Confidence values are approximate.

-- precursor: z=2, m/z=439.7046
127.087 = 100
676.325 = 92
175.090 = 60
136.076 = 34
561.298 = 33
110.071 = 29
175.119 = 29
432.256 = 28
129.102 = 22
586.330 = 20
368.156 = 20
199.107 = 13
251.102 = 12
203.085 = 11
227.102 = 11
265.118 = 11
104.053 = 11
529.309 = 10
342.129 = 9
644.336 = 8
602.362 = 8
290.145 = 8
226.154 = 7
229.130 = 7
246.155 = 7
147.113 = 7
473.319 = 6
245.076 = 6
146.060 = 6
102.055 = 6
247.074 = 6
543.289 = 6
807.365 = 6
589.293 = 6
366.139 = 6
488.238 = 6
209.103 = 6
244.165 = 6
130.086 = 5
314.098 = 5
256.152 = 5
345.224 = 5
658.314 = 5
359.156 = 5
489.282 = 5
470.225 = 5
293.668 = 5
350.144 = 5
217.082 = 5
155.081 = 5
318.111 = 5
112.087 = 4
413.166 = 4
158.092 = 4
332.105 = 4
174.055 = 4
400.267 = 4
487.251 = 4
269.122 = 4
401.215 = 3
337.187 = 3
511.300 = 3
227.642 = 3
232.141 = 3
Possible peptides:
- AMDESVAR | 99%
Formula: C34H59N11O14S
Mass error: -2.0 ppm
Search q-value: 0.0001
From protein: Retinol dehydrogenase 14 (RDH14, Q9HBH5)
Location: 315-322
Order not fixed by the main ion series: none
Peaks accounted for:
127.087 = 100 [none]
676.325 = 92 [y6]
175.090 = 60 [a2]
136.076 = 34 [none]
561.298 = 33 [y5]
110.071 = 29 [none]
175.119 = 29 [y1]
432.256 = 28 [y4]
129.102 = 22 [none]
586.330 = 20 [none]
368.156 = 20 [none]
199.107 = 13 [none]
251.102 = 12 [none]
203.085 = 11 [b2]
227.102 = 11 [none]
265.118 = 11 [none]
104.053 = 11 [M immonium]
529.309 = 10 [none]
342.129 = 9 [none]
644.336 = 8 [none]
602.362 = 8 [none]
290.145 = 8 [none]
226.154 = 7 [none]
229.130 = 7 [y2-NH3]
246.155 = 7 [y2]
147.113 = 7 [none]
473.319 = 6 [none]
245.076 = 6 [none]
146.060 = 6 [none]
102.055 = 6 [E immonium]
247.074 = 6 [none]
543.289 = 6 [y5-H2O]
807.365 = 6 [y7]
589.293 = 6 [none]
366.139 = 6 [none]
488.238 = 6 [none]
209.103 = 6 [none]
244.165 = 6 [none]
130.086 = 5 [none]
314.098 = 5 [none]
256.152 = 5 [none]
345.224 = 5 [y3]
658.314 = 5 [y6-H2O]
359.156 = 5 [none]
489.282 = 5 [none]
470.225 = 5 [none]
293.668 = 5 [none]
350.144 = 5 [none]
217.082 = 5 [none]
155.081 = 5 [none]
318.111 = 5 [b3]
112.087 = 4 [R-NH3 immonium]
413.166 = 4 [none]
158.092 = 4 [y1-NH3]
332.105 = 4 [none]
174.055 = 4 [none]
400.267 = 4 [none]
487.251 = 4 [none]
269.122 = 4 [none]
401.215 = 3 [none]
337.187 = 3 [none]
511.300 = 3 [none]
227.642 = 3 [none]
232.141 = 3 [none]

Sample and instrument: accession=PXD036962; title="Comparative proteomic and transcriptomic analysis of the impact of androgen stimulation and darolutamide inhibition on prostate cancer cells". The sample was prepared from Homo sapiens. Sample details: strain: VCaP; material: prostate cancer cell line. Protease: trypsin. Run on Q Exactive Plus, fragmented with HCD.